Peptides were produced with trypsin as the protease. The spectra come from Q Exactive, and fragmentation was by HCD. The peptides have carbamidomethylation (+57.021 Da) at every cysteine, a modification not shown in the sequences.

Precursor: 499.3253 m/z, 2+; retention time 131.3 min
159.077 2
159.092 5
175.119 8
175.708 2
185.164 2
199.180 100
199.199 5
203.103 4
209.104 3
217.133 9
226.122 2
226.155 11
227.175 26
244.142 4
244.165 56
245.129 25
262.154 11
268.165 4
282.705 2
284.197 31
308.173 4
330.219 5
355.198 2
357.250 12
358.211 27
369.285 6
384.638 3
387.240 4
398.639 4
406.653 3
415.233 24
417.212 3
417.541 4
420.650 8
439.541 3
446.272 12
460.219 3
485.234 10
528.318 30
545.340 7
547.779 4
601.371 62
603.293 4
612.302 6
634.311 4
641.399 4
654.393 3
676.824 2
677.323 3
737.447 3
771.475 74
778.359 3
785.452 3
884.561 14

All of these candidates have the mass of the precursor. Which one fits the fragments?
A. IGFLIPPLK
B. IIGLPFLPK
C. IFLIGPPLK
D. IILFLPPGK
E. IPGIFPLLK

B = IIGLPFLPK. Match counts for b and y ions: 4 for A, 8 for B, 3 for C, 3 for D and 3 for E.

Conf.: secure, 99%
Labelled peaks: 199.18 a2; 217.13 PF-CO internal; 226.16 y2-H2O; 227.18 b2; 244.17 y2; 245.13 PF internal; 268.17 GLP internal; 284.20 b3; 357.25 y3; 358.21 LPF internal; 415.23 GLPF internal; 601.37 y5; 641.40 b6; 771.48 y7; 884.56 y8